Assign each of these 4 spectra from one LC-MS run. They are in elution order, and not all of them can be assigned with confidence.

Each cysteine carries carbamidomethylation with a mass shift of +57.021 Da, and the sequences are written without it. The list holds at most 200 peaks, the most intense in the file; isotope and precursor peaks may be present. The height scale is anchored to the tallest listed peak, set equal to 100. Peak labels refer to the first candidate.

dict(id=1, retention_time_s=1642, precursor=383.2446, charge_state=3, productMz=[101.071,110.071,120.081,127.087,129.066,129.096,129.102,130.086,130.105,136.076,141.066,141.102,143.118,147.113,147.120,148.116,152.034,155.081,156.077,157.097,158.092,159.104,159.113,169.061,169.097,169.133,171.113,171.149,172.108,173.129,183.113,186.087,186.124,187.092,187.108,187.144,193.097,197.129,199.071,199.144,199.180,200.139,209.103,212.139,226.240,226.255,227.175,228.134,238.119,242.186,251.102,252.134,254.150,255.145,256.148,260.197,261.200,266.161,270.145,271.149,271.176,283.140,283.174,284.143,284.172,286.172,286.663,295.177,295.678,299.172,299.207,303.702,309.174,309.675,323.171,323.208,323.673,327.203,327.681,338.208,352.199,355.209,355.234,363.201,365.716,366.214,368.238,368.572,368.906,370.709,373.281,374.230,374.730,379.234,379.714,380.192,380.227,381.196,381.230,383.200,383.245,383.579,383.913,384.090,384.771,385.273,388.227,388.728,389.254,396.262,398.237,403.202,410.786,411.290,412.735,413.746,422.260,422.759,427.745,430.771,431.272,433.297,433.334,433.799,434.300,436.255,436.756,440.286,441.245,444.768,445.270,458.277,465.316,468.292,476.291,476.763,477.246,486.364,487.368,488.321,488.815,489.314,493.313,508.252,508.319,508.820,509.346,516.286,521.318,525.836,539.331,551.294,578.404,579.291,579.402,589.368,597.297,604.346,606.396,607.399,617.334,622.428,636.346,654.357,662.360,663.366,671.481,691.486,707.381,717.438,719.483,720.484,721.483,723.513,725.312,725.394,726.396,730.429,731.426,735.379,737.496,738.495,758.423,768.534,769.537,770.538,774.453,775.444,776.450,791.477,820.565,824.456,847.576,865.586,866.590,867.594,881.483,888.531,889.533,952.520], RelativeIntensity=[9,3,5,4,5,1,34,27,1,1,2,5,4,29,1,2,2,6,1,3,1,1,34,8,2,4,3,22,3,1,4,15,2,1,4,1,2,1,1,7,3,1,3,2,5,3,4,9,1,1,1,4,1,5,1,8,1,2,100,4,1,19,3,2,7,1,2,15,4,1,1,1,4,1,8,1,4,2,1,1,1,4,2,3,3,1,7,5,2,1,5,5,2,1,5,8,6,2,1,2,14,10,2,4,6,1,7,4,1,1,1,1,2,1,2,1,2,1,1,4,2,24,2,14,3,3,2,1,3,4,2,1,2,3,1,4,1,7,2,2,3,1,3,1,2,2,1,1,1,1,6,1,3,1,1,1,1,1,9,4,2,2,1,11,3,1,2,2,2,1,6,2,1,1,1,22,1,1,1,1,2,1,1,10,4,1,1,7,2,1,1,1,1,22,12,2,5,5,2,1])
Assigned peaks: nothing assigned
Rank 1: no peptide assigned
Measured neutral mass: 1146.712 Da

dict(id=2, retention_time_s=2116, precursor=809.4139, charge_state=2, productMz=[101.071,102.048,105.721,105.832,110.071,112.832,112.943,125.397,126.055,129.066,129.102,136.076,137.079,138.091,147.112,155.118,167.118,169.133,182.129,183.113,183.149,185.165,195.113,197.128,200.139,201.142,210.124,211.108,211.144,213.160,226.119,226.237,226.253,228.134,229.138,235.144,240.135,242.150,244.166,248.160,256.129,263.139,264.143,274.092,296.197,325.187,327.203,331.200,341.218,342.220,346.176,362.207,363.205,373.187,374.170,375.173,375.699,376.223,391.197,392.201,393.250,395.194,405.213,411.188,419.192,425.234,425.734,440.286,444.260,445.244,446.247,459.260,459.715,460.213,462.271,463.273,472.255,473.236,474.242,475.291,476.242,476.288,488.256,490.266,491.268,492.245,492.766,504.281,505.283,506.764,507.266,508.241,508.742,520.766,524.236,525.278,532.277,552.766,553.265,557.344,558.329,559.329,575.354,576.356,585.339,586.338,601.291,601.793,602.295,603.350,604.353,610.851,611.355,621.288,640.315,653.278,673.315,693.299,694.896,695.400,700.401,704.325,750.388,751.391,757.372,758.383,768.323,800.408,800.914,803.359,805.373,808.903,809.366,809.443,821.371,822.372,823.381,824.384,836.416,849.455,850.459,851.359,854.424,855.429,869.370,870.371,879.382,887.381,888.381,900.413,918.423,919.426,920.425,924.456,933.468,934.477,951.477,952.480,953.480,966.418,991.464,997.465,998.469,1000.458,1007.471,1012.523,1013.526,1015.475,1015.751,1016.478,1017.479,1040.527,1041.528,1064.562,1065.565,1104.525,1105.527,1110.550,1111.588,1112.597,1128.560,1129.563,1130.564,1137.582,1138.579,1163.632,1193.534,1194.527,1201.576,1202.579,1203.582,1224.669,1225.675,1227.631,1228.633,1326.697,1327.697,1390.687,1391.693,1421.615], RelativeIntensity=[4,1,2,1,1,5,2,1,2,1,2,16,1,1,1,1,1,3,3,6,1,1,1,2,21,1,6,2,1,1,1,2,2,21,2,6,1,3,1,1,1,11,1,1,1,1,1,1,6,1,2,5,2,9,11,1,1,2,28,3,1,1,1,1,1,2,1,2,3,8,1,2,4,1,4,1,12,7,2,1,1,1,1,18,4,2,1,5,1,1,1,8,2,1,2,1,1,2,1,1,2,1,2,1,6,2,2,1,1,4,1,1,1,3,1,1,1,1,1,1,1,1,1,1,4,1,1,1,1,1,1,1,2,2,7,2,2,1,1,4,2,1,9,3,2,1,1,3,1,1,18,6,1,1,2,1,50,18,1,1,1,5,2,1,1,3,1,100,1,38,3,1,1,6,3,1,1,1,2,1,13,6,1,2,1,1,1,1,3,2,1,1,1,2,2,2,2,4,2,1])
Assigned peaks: a1 = 101.07; y1-18 = 129.10; immonium Y = 136.08; immonium Y M+1 = 137.08; y1 = 147.11; int. PP-28 = 167.12; int. LP-28 = 183.15; int. VL-28 = 185.17; int. PP = 195.11; a2 = 200.14; a2 M+1 = 201.14; b2-18 = 210.12; b2-17 = 211.11; int. LP = 211.14; int. VL = 213.16; b2 = 228.13; b2 M+1 = 229.14; int. VY-28 = 235.14; y2 = 248.16; int. VY = 263.14; int. VY M+1 = 264.14; int. VYV = 362.21; a3 = 363.21; b3-18 = 373.19; b3-17 = 374.17; b3-17 M+1 = 375.17; int. YVL = 376.22; b3 = 391.20; b3 M+1 = 392.20; y3 = 395.19; y7(2+) = 411.19; y8(2+) = 459.72; y8(2+) M+1 = 460.21; a4 = 462.27; a4 M+1 = 463.27; b4-18 = 472.26; b4-17 = 473.24; b4-17 M+1 = 474.24; int. VYVL = 475.29; y9-64(2+) = 476.24; b4 = 490.27; b4 M+1 = 491.27; int. PPPAE = 492.25; y9(2+) = 508.24; y9(2+) M+1 = 508.74; y4 = 524.24; a5 = 575.35; a5 M+1 = 576.36; b5-18 = 585.34; b5-18 M+1 = 586.34; b5 = 603.35; b5 M+1 = 604.35; int. PPPAEE = 621.29; y5 = 653.28; b6 = 700.40; y7-64 = 757.37; y7-64 M+1 = 758.38; precursor-18(2+) = 800.41; precursor-18(2+) M+1 = 800.91; y7-18 = 803.36; y7 = 821.37; y7 M+1 = 822.37; y7 M+2 = 823.38; y7 M+3 = 824.38; y8-64 = 854.42; y8-64 M+1 = 855.43; y8-18 = 900.41; y8 = 918.42; y8 M+1 = 919.43; y8 M+2 = 920.43; y9-64 = 951.48; y9-64 M+1 = 952.48; y9-64 M+2 = 953.48; y9-18 = 997.47; y9-18 M+1 = 998.47; y9 = 1015.48; y9 M+1 = 1016.48; y9 M+2 = 1017.48; y10-64 = 1064.56; y10-64 M+1 = 1065.57; y10-18 = 1110.55; y10 = 1128.56; y10 M+1 = 1129.56; y10 M+2 = 1130.56; y11-64 = 1163.63; y11 = 1227.63; y11 M+1 = 1228.63; y12-64 = 1326.70; y12-64 M+1 = 1327.70; y12 = 1390.69; y12 M+1 = 1391.69
Rank 1: QVYVLPPPAEEM(+15.99)TK, 99%
Monoisotopic mass: 1616.8120 Da; Bond coverage: 11 of 13; Measured neutral mass: 1616.813 Da; Termini: one end was not made by the enzyme

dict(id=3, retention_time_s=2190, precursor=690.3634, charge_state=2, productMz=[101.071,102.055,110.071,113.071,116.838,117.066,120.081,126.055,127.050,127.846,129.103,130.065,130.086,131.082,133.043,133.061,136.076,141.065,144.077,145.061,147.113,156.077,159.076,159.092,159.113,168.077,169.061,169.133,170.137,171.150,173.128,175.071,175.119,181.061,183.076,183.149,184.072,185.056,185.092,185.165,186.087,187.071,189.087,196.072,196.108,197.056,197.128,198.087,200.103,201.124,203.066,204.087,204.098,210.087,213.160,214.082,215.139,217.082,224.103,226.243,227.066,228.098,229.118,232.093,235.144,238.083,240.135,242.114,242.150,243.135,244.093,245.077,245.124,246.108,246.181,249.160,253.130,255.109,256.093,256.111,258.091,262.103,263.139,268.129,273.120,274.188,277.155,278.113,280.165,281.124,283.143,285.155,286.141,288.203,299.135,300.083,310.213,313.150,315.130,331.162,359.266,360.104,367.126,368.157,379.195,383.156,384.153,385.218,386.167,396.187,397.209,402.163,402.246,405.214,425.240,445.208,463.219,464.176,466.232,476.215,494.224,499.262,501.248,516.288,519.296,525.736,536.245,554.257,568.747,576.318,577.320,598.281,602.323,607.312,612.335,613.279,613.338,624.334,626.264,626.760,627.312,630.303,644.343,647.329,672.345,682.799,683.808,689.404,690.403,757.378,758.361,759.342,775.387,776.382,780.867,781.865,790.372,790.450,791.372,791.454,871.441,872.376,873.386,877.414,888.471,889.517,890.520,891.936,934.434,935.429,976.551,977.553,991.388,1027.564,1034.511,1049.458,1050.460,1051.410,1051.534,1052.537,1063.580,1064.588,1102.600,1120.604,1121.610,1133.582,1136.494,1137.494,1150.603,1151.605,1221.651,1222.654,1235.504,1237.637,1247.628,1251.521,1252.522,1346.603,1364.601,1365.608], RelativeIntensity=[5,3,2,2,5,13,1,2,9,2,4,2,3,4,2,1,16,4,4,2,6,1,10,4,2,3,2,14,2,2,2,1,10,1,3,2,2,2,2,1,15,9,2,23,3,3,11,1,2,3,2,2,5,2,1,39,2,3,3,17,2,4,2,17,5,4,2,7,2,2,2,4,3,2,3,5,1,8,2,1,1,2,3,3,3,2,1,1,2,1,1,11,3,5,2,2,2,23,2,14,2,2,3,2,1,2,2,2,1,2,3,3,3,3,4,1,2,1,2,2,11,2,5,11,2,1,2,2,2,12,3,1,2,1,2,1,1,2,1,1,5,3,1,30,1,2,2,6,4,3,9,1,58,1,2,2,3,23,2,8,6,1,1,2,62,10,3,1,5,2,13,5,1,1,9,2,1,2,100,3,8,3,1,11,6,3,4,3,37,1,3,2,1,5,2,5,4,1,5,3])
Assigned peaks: y1-18 = 129.10; y1-17 = 130.09; a2 = 131.08; immonium C(cam) = 133.04; b2-18 = 141.07; y1 = 147.11; b2 = 159.08; b3-18 = 242.11; y2 = 246.18; b4-18 = 299.14; y3 = 359.27; b5-18 = 386.17; y4 = 519.30; y5 = 576.32; y5 M+1 = 577.32; y12-18(2+) = 602.32; y7 = 790.45; y7 M+1 = 791.45; y8 = 889.52; y8 M+1 = 890.52; y9 = 976.55; y9 M+1 = 977.55; y10 = 1063.58; y10 M+1 = 1064.59; y11-18 = 1102.60; y11 = 1120.60; y11 M+1 = 1121.61; y12 = 1221.65; y12 M+1 = 1222.65
Rank 1: GTTGSSVTLGCLVK, 90%
Monoisotopic mass: 1378.7126 Da; Bond coverage: 11 of 13; Measured neutral mass: 1378.712 Da; Termini: one end was not made by the enzyme

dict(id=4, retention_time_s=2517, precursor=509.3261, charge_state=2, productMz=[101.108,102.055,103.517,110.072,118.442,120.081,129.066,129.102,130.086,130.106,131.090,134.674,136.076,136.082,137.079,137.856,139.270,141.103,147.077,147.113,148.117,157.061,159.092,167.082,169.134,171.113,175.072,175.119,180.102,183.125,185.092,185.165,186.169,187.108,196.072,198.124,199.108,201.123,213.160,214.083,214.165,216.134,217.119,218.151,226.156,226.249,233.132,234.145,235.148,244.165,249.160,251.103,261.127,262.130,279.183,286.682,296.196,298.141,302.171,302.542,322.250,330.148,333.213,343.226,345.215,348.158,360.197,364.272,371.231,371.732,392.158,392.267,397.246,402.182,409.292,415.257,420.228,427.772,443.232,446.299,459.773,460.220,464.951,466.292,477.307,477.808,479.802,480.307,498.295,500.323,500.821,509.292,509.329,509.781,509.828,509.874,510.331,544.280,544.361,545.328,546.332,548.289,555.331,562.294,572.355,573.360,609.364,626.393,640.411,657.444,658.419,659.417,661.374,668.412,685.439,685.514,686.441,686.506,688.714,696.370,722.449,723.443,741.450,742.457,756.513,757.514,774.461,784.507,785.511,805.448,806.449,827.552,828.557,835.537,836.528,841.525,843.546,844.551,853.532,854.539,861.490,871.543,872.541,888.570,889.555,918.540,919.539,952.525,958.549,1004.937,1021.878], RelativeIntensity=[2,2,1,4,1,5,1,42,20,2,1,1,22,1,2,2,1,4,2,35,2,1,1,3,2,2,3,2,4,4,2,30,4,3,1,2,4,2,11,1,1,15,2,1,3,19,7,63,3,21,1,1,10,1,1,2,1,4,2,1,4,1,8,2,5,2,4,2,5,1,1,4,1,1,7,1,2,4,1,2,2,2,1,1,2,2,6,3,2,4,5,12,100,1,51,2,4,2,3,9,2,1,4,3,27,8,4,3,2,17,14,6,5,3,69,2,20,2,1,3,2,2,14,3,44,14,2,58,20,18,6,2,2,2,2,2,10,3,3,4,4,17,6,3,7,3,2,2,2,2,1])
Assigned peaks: immonium K = 101.11; y1-18 = 129.10; y1-17 = 130.09; y1-18 M+1 = 130.11; y1-17 M+1 = 131.09; immonium Y = 136.08; immonium Y M+1 = 137.08; y1 = 147.11; y1 M+1 = 148.12; int. LV-28 = 185.17; int. LV-28 M+1 = 186.17; int. VS = 187.11; int. LV = 213.16; int. LV M+1 = 214.17; y2-18 = 216.13; y2-17 = 217.12; y2 = 234.15; y2 M+1 = 235.15; b4(2+) = 286.68; y3 = 333.21; b5(2+) = 343.23; b3-17 = 392.27; b3 = 409.29; y4 = 446.30; precursor-18(2+) = 500.32; precursor-18(2+) M+1 = 500.82; precursor(2+) = 509.33; precursor(2+) M+1 = 509.83; precursor(2+) M+2 = 510.33; a4 = 544.36; b4-17 = 555.33; b4 = 572.36; b4 M+1 = 573.36; y5 = 609.36; a5 = 657.44; b5-17 = 668.41; b5 = 685.44; b5 M+1 = 686.44; a6 = 756.51; a6 M+1 = 757.51; b6 = 784.51; b6 M+1 = 785.51; a7 = 843.55; a7 M+1 = 844.55; b7-18 = 853.53; b7 = 871.54; b7 M+1 = 872.54
Rank 1: (+26.02)-LLRYLVSK, 75%
Measured neutral mass: 1016.638 Da

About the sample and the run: The sample was prepared from Homo sapiens. The digesting enzyme was trypsin. Acquired on Orbitrap Exploris 480 with HCD.